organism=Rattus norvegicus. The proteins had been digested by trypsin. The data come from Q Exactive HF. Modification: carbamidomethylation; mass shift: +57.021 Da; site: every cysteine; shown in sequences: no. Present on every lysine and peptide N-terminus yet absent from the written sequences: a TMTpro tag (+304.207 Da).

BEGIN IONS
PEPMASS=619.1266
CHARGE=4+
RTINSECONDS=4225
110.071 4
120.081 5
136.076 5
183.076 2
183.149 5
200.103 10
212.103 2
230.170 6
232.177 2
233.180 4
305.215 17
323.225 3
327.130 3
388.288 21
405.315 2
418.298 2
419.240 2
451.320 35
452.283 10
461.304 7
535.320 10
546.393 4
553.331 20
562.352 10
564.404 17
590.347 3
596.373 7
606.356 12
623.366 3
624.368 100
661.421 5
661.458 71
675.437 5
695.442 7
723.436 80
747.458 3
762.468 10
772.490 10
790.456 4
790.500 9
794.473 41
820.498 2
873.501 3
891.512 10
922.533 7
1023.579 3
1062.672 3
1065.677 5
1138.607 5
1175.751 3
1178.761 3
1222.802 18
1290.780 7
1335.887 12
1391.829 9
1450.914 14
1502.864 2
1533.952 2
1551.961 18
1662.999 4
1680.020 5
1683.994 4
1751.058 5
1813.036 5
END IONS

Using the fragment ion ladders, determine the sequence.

The precursor sits at m/z 619.1266 with charge 4+, so the neutral mass is 2472.477 Da.

Reading the y ions from the C-terminus, with water plus a proton (19.018) as the start:
y1 451.320: +432.302 = K(+304.21)
y2 564.404: +113.084 = L/I
y3 661.458: +97.054 = P
y4 790.500: +129.042 = E
y5 1222.802: +432.302 = K(+304.21)
y6 1335.887: +113.085 = L/I
y7 1450.914: +115.027 = D
y8 1551.961: +101.047 = T
y9 1680.020: +128.059 = Q
y10 1751.058: +71.038 = A
Whole peptide (MH+) minus the last y ion: 722.43 = a gap of unknown composition

b ladder (N-terminus first), start = proton (1.007):
b1 452.283: +451.276 = F with the terminal +304.21
b2 553.331: +101.048 = T
b3 624.368: +71.037 = A
b4 723.436: +99.068 = V
b5 794.473: +71.037 = A
b6 922.533: +128.060 = Q
b7 1023.579: +101.046 = T
b8 1138.607: +115.028 = D
b10 1683.994: +545.387 = a mass that would fit K(+304.21) + L/I
b11 1813.036: +129.042 = E
Gap from the last b ion to MH+ - H2O: 642.44 = a gap of unknown composition

The peptide that matches is FTAVAQTDLKEPLK, with a calculated mass of 2472.477 Da. Caveat: nothing in these steps tells L from I.

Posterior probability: 99%
Labelled peaks: 120.081 (F immonium) | 200.103 (internal AQ) | 305.215 (whole tag) | 451.320 (y1) | 452.283 (b1) | 535.320 (b2-H2O) | 546.393 (y2-H2O) | 553.331 (b2) | 562.352 (internal KE) | 564.404 (y2) | 596.373 (a3) | 606.356 (b3-H2O) | 624.368 (b3) | 661.421 (internal DLK) | 661.458 (y3) | 675.437 (internal LKE) | 695.442 (a4) | 723.436 (b4) | 762.468 (internal TDLK) | 772.490 (y4-H2O) | 790.500 (y4) | 794.473 (b5) | 922.533 (b6) | 1023.579 (b7) | 1138.607 (b8) | 1222.802 (y5) | 1335.887 (y6) | 1450.914 (y7) | 1533.952 (y8-H2O) | 1551.961 (y8) | 1662.999 (y9-NH3) | 1680.020 (y9) | 1683.994 (b10) | 1751.058 (y10) | 1813.036 (b11)